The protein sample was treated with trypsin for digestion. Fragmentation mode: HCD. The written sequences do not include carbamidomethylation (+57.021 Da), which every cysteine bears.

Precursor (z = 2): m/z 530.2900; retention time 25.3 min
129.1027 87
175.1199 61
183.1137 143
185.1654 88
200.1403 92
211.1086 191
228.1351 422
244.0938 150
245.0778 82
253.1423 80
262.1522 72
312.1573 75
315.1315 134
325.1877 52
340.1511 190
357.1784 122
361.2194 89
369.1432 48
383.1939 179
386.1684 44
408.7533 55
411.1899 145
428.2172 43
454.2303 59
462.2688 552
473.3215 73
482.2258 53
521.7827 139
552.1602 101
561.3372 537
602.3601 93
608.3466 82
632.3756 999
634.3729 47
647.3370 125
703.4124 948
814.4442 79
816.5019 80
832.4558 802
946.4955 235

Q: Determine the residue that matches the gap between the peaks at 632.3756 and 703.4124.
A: The interval measures 71.0368 and matches alanine (A), residue mass 71.0371.

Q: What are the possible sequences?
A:
1. LNEAAVTVSR - fairly confident

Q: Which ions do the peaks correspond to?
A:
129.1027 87 ?
175.1199 61 y1
183.1137 143 ?
185.1654 88 ?
200.1403 92 a2
211.1086 191 b2-NH3
228.1351 422 b2
244.0938 150 internal NE
245.0778 82 ?
253.1423 80 ?
262.1522 72 y2
312.1573 75 ?
315.1315 134 internal NEA
325.1877 52 ?
340.1511 190 b3-NH3
357.1784 122 b3
361.2194 89 y3
369.1432 48 ?
383.1939 179 ?
386.1684 44 internal NEAA
408.7533 55 ?
411.1899 145 b4-NH3
428.2172 43 b4
454.2303 59 ?
462.2688 552 y4
473.3215 73 ?
482.2258 53 b5-NH3
521.7827 139 precursor-NH3^2
552.1602 101 ?
561.3372 537 y5
602.3601 93 ?
608.3466 82 ?
632.3756 999 y6
634.3729 47 ?
647.3370 125 ?
703.4124 948 y7
814.4442 79 y8-H2O
816.5019 80 ?
832.4558 802 y8
946.4955 235 y9

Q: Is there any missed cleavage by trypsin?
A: None were missed.

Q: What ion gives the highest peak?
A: The ion y6 accounts for m/z 632.3756: the last 6 residues (AVTVSR), charge 1+.